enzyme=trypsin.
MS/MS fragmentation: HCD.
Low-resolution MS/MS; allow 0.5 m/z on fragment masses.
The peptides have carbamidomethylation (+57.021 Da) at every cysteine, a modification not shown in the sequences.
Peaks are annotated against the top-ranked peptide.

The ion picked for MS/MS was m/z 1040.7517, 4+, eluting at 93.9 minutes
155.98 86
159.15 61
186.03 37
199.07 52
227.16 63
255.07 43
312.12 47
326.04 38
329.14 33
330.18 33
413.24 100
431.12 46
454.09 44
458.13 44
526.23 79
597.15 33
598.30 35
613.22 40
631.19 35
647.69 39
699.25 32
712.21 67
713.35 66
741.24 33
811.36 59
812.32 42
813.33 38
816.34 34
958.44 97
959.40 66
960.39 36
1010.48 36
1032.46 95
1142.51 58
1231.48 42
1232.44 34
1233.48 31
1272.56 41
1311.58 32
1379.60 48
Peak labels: 155.98 y1 +H | 255.07 y2 +V | 597.15 y5 +NVE | 712.21 y6 +D | 811.36 y7 +V | 958.44 y8 +F | 1231.48 y10 +SW | 1379.60 y24 2+ | 330.18 b3 +DTL | 431.12 b4 +T | 631.19 b6 +IS | 816.34 b8 +GK | 312.12 b3-H2O | 526.23 b5-H2O | 613.22 b6-H2O | 159.15 imm. W | 959.40 y8 isotope | 1232.44 y10 isotope
Top hit: DTLTISGKPEVTCVVVDVGQDDPEVQFSWFVDNVEVH
Probability correct: 90%
Close rivals: -
Error: +1.1 ppm
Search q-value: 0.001
Measured neutral mass: 4158.978 Da
Residues the ladder does not order: D1-L3, I5-S6, G7-K8, P9-C13, V14-F27, S28-W29, N33-E35